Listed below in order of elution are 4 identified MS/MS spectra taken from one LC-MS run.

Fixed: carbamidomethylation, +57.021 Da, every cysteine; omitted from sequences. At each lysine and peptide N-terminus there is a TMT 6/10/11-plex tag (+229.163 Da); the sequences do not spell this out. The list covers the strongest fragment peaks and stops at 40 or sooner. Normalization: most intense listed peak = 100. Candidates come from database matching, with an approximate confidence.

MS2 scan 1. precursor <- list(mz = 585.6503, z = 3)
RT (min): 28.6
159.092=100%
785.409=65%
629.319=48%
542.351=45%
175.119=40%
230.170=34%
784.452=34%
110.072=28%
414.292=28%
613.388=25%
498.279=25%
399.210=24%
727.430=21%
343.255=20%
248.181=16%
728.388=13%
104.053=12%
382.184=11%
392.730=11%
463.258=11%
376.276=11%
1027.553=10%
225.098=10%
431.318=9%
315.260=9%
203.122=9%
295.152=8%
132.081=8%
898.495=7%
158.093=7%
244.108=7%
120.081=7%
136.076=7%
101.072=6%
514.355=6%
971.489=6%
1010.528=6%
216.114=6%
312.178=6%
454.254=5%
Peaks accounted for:
imm(Q)	101.072
imm(M)	104.053
imm(H)	110.072
y1-NH3	158.093
imm(W)	159.092
y1	175.119
int(GW-CO)	216.114
int(SH)	225.098
cleaved tag	230.170
int(GW)	244.108
y2-NH3	295.152
y2	312.178
a1	315.260
b1	343.255
y3-NH3	382.184
y3	399.210
b2	414.292
y4	498.279
a3	514.355
b3	542.351
b4	613.388
y5	629.319
b5	727.430
y6	728.388
b6	784.452
y7	785.409
y8	971.489
b8-NH3	1010.528
b8	1027.553
Leading candidate: LAQANGWGVMVSHR
Confidence: 0.99
Other contenders: nothing close
Modifications: only the fixed ones
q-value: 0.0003

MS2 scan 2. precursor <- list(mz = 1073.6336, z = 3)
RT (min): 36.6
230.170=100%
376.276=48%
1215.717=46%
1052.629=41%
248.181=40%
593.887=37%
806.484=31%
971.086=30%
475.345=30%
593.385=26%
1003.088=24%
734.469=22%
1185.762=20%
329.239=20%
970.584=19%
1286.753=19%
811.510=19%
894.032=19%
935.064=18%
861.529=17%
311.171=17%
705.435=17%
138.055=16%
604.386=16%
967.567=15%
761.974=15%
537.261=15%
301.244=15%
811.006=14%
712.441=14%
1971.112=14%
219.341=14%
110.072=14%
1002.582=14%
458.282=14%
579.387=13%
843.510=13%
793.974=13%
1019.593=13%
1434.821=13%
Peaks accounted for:
cleaved tag	230.170
a1	301.244
int(PVN)	311.171
b1	329.239
y1	376.276
b2	458.282
y2	475.345
b7++	593.385
b7++ isotope	593.887
y3	604.386
y4	705.435
y5	806.484
b15++	1002.582
b15++ isotope	1003.088
y7	1019.593
b7	1185.762
y9	1215.717
y10	1286.753
Leading candidate: VETGVLKPGM[+15.9949]VVTFAPVNVTTEVK
Confidence: 0.90
Other contenders: nothing close
Modifications: oxidation on M10
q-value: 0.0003

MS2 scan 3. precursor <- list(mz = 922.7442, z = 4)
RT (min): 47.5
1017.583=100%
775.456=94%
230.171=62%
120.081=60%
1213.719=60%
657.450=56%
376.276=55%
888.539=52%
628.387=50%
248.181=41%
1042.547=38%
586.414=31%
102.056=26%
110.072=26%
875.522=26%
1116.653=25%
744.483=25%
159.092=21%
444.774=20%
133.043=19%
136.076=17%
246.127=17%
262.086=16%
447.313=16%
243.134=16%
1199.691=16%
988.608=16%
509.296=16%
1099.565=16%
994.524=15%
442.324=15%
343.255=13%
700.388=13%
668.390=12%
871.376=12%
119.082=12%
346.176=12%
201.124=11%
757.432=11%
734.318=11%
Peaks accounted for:
imm(E)	102.056
imm(H)	110.072
imm(F)	120.081
imm(C(cam))	133.043
int(VT)	201.124
cleaved tag	230.171
int(LE)	243.134
int(TC)	262.086
b1	343.255
int(PTF)	346.176
y1	376.276
b2	442.324
y2	447.313
b4	628.387
y4	657.450
int(PTFICD)	734.318
y5	744.483
b5	775.456
y6	875.522
b6	888.539
y7	988.608
b7	1017.583
y16++	1042.547
y17++	1099.565
b8	1116.653
b9-H2O	1199.691
y9	1213.719
Leading candidate: LVGEFLEVTCINPTFICDHPQIMSPLAK
Confidence: 0.99
Other contenders: nothing close
Modifications: only the fixed ones
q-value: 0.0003

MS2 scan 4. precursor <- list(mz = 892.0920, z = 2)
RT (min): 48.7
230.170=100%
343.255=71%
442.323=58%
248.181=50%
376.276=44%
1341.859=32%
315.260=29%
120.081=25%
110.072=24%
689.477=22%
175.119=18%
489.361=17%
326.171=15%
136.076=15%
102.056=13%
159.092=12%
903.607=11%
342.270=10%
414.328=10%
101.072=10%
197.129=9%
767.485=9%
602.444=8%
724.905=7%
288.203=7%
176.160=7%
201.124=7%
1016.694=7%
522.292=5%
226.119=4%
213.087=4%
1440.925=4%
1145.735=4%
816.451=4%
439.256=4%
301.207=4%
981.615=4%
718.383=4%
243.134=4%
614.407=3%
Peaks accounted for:
imm(E)	102.056
int(VP)	197.129
int(IS)	201.124
cleaved tag	230.170
int(EI)	243.134
a1	315.260
int(PVE)	326.171
b1	343.255
y1	376.276
a2	414.328
int(PVEI)	439.256
b2	442.323
y2	489.361
y3	602.444
y4	689.477
b5	767.485
y6	903.607
b7	981.615
y7	1016.694
y8	1145.735
y10	1341.859
y11	1440.925
Leading candidate: IVPVEITISLLK
Confidence: 0.99
Other contenders: nothing close
Modifications: only the fixed ones
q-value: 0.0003

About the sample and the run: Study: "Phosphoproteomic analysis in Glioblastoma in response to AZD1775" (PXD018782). The sample comes from Homo sapiens. The sample was digested using trypsin. Precursor fragmentation: HCD.